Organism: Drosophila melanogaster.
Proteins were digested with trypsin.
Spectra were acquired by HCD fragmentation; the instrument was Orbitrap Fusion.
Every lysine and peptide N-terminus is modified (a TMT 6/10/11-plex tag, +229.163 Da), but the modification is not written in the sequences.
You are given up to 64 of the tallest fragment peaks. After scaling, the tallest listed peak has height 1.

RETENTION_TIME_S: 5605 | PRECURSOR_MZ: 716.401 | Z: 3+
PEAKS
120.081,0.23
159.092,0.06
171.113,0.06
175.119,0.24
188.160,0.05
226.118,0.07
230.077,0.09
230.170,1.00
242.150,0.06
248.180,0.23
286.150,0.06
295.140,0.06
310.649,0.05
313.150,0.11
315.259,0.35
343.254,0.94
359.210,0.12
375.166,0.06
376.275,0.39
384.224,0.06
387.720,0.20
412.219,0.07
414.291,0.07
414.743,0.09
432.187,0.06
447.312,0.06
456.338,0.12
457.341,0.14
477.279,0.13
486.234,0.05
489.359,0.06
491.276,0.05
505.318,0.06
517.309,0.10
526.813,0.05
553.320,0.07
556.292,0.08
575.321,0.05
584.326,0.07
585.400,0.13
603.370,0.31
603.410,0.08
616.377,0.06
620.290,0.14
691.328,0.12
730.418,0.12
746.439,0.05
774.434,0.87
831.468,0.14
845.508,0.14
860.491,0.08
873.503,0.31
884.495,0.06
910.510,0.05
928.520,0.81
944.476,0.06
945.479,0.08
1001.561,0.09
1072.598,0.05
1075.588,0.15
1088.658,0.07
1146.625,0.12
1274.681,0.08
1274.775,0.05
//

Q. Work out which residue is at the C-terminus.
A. Arginine, written R.

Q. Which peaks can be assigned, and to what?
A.
mz,ion
175.12,y1
517.31,y4
616.38,y5
730.42,y6
831.47,y7
928.52,y8
1075.59,y9
1146.63,y10
1274.68,y11
343.25,b1
603.37,b3
774.43,b5
873.50,b6
1001.56,b7
1072.60,b8
286.15,y2-NH3
910.51,y8-H2O
315.26,a1
746.44,a5
845.51,a6
242.15,int(LQ)
295.14,int(PTN-H2O)
313.15,int(PTN)
375.17,int(PYN)
412.22,int(PTNV)
432.19,int(PYNG)
120.08,imm F
230.17,cleaved tag

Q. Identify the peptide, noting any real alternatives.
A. IPYNGVQAFPTNVTLQR
Match probability: 0.99

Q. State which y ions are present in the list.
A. y1, y4, y5, y6, y7, y8, y9, y10 and y11.

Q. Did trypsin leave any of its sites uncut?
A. Zero.

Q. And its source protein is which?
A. Thin, isoform C (tn, B7YZK8), residues 57 to 73.